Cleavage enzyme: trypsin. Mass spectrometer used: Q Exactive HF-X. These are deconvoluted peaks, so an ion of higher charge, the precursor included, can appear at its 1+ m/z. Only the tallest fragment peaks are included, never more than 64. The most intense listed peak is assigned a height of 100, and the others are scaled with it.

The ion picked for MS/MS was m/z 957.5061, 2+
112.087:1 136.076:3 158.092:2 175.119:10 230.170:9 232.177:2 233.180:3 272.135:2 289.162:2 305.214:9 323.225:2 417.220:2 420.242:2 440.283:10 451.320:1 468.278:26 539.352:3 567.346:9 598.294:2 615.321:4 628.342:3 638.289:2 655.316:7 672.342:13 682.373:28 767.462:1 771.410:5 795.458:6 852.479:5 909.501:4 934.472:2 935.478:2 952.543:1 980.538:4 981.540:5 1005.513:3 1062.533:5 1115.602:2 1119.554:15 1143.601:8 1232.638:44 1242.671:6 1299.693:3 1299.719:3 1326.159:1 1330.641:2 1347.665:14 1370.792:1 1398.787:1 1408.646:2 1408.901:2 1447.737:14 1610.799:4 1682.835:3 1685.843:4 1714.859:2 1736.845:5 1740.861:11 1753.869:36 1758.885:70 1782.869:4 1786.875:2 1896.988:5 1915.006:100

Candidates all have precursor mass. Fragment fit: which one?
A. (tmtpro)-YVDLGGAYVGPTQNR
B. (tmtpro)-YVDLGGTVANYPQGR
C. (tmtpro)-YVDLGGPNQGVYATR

Answer: A

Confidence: near certain
Fragment annotation:
- y1+, 175.119
- y2+, 289.162
- y3+, 417.220
- y5+, 615.321
- y6+, 672.342
- y7+, 771.410
- y8+, 934.472
- y9+, 1005.513
- y10+, 1062.533
- y11+, 1119.554
- y12+, 1232.638
- y13+, 1347.665
- b1+, 468.278
- b2+, 567.346
- b3+, 682.373
- b4+, 795.458
- b5+, 852.479
- b6+, 909.501
- b7+, 980.538
- b8+, 1143.601
- b9+, 1242.671
- b10+, 1299.693
- y1-NH3+, 158.092
- y2-NH3+, 272.135
- y5-NH3+, 598.294
- y6-NH3+, 655.316
- y13-NH3+, 1330.641
- a1+, 440.283
- a2+, 539.352
- a4+, 767.462
- a7+, 952.543
- a8+, 1115.602
- imm. R-NH3, 112.087
- imm. Y, 136.076
- tag ion, 305.214
- b7+ isotope, 981.540